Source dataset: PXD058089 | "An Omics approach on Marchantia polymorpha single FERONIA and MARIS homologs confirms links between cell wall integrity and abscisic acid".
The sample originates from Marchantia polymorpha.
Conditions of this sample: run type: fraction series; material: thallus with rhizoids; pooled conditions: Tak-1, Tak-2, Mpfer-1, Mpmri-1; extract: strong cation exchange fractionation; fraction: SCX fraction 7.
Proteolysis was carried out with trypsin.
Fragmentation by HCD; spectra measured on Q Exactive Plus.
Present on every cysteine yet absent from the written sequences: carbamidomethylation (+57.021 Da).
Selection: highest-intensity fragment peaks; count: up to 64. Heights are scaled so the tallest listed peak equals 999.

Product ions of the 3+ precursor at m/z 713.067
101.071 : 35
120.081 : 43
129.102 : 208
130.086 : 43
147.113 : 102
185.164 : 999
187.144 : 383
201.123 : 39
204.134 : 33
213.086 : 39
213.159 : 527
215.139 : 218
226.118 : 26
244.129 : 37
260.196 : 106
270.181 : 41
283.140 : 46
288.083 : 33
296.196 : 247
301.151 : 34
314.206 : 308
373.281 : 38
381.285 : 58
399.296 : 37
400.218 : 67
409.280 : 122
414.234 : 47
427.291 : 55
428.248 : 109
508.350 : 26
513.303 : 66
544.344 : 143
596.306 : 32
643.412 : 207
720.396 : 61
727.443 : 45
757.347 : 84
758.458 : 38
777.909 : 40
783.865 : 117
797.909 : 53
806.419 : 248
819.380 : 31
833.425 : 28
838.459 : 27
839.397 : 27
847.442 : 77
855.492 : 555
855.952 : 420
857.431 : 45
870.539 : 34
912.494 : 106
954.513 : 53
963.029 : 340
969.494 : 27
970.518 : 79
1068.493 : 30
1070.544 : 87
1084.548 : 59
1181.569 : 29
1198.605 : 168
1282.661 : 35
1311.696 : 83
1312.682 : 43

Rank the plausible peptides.
- LVTIVGDKINNDPDVGNLLK	99%

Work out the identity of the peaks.
y1 147.113
y2 260.196
y3 373.281
y3++ 187.144
y5 544.344
y6 643.412
y8 855.492
y8++ 428.248
y9 970.518
y11 1198.605
y12 1311.696
y13++ 720.396
y14++ 777.909
y15++ 806.419
y16++ 855.952
y17++ 912.494
b2 213.159
b3 314.206
b4 427.291
y1-H2O 129.102
y1-NH3 130.086
y8-NH3 838.459
y11-NH3 1181.569
y15-NH3++ 797.909
y16-NH3++ 847.442
y18-NH3++ 954.513
b3-H2O 296.196
b4-H2O 409.280
b5-H2O 508.350
a2 185.164
a4 399.296
internal VT 201.123
internal DP 213.086
internal TI 215.139
internal DK 244.129
internal IVG 270.181
internal GDK 301.151
internal VGDK 400.218
internal GDKI 414.234
internal PDVGNL 596.306

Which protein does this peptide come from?
Alpha-1,4 glucan phosphorylase (Mp_6g18970, A0AAF6BTM7), residues 860 to 879 (shared; other genes: 1).

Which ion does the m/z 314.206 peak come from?
The peak at m/z 314.206 belongs to b3, i.e. the first 3 residues (LVT), charge 1+.